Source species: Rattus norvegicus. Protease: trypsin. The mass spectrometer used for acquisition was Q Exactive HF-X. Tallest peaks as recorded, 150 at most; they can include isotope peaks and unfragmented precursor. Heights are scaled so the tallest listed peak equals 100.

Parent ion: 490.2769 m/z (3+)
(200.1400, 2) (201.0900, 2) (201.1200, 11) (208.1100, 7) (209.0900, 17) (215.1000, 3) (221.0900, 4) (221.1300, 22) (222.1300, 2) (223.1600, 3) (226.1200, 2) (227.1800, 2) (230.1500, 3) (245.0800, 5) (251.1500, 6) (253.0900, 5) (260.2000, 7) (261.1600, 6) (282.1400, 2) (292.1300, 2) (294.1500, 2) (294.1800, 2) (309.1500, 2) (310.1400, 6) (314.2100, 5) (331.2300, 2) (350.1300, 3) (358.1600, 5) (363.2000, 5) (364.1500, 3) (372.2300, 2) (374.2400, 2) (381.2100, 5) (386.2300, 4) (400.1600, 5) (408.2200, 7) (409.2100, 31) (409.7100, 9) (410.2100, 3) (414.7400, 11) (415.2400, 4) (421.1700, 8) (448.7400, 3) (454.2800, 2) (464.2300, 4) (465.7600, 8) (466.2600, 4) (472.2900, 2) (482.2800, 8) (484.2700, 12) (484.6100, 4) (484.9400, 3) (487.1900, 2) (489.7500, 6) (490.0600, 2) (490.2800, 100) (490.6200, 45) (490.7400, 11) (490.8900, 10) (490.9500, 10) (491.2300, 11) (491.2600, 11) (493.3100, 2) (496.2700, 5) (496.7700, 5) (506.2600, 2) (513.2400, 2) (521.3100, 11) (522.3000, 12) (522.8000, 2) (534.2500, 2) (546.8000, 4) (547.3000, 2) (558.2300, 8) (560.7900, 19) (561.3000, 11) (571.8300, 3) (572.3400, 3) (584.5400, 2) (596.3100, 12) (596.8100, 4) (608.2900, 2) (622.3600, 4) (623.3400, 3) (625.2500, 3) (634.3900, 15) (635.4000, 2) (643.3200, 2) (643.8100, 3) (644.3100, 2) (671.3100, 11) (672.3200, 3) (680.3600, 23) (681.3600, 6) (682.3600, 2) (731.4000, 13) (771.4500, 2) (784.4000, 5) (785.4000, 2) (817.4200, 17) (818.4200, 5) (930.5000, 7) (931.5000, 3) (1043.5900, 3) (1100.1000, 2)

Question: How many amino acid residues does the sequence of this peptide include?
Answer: A total of 13 residues.

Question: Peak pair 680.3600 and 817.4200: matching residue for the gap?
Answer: Observed 137.0600, residue mass 137.0589, matched to histidine (H).

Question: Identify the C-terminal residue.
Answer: The residue is lysine (K).

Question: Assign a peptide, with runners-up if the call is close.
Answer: QPTVILHGYEAIK
Conf.: 0.99

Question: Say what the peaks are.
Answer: 208.1100: b2-H2O+, 209.0900: b2-NH3+, 221.0900: internal GY, 222.1300: y4-NH3++, 226.1200: b2+, 251.1500: internal LH, 260.2000: y2+, 309.1500: b3-H2O+, 310.1400: b3-NH3+, 314.2100: y3-NH3+, 331.2300: y3+, 364.1500: internal YEA, 386.2300: b7-H2O++, 408.2200: b4-H2O+, 409.2100: y7++, 409.7100: y7++ iso1, 410.2100: y7++ iso2, 414.7400: b8-H2O++, 415.2400: y11+++, 421.1700: internal GYEA, 465.7600: y8++, 466.2600: y8++ iso1, 484.2700: precursor-H2O+++, 487.1900: internal HGYE, 490.2800: precursor+++, 496.2700: b9-H2O++, 496.7700: b9-H2O++ iso1, 521.3100: b5-H2O+, 522.3000: y9++, 522.8000: y9++ iso1, 560.7900: b10-H2O++, 571.8300: y10++, 596.3100: b11-H2O++, 596.8100: b11-H2O++ iso1, 622.3600: y11++, 623.3400: y5+, 634.3900: b6-H2O+, 680.3600: y6+, 681.3600: y6+ iso1, 682.3600: y6+ iso2, 771.4500: b7-H2O+, 817.4200: y7+, 818.4200: y7+ iso1, 930.5000: y8+, 931.5000: y8+ iso1, 1043.5900: y9+